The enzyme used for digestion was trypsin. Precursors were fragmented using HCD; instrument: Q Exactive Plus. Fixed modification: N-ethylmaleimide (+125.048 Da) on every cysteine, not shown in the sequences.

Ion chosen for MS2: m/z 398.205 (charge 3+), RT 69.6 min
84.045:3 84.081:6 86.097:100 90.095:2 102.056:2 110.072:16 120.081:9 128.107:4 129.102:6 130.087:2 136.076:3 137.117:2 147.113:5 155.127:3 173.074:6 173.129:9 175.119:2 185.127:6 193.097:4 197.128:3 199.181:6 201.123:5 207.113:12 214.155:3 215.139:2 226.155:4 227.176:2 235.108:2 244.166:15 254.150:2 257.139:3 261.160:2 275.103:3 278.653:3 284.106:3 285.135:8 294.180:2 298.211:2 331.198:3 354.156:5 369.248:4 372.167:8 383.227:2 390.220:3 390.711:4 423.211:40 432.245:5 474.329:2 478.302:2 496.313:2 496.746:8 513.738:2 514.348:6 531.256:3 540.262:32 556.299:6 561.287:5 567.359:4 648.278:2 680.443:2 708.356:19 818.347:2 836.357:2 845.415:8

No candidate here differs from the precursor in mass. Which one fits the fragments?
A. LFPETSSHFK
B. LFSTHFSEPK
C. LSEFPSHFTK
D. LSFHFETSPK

LSFHFETSPK, option D. How many b and y ions does each candidate match? 4 for A, 6 for B, 4 for C and 11 for D.

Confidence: 99%
Fragment matches:
- imm. E-18, 84.045
- imm. K-17, 84.081
- imm. L/I, 86.097
- imm. E, 102.056
- imm. H, 110.072
- imm. F, 120.081
- y1-18, 129.102
- y1-17, 130.087
- y1, 147.113
- a2, 173.129
- b2, 201.123
- SF-28 internal, 207.113
- y2-18, 226.155
- SF internal, 235.108
- y2, 244.166
- FH-28 internal, 257.139
- FH internal, 285.135
- y3, 331.198
- SFH-18 internal, 354.156
- SFH internal, 372.167
- y7^2, 423.211
- y4, 432.245
- y8^2, 496.746
- y9-18^2, 531.256
- y9^2, 540.262
- y5, 561.287
- y6, 708.356
- y7, 845.415